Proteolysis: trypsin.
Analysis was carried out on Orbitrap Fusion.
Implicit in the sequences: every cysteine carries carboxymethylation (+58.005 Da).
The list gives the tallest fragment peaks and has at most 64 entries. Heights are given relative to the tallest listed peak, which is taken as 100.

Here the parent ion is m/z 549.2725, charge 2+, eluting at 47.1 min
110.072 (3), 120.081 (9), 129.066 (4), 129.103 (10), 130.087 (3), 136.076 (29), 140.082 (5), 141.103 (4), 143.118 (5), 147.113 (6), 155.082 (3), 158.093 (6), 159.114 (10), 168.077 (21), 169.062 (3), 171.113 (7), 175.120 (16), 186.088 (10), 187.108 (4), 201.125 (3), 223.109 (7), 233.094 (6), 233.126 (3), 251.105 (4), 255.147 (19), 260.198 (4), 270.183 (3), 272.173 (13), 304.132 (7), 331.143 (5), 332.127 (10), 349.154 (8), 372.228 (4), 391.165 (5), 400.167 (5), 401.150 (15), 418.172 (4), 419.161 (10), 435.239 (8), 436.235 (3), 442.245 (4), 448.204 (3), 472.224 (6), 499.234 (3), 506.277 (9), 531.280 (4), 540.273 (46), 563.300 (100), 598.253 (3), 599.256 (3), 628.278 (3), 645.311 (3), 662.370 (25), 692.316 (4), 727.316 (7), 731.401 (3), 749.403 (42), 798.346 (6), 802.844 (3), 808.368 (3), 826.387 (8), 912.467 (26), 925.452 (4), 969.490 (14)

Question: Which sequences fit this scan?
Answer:
#1 QGYSVGAYPR (prob. 0.99)

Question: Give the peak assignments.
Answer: int GA = 129.066, immonium Y = 136.076, a2+ = 158.093, int SV-CO = 159.114, b2-H2O+ = 168.077, b2-NH3+ = 169.062, y1+ = 175.120, b2+ = 186.088, int SV = 187.108, int YS-CO = 223.109, int YS-H2O = 233.094, int YS = 251.105, y2-NH3+ = 255.147, y2+ = 272.173, b3-H2O+ = 331.143, b3-NH3+ = 332.127, b3+ = 349.154, b4-H2O+ = 418.172, b4-NH3+ = 419.161, y3+ = 435.239, y4+ = 506.277, precursor-H2O++ = 540.273, y5+ = 563.300, b7-H2O+ = 645.311, y6+ = 662.370, y7+ = 749.403, b8-H2O+ = 808.368, b8+ = 826.387, y8+ = 912.467, y9+ = 969.490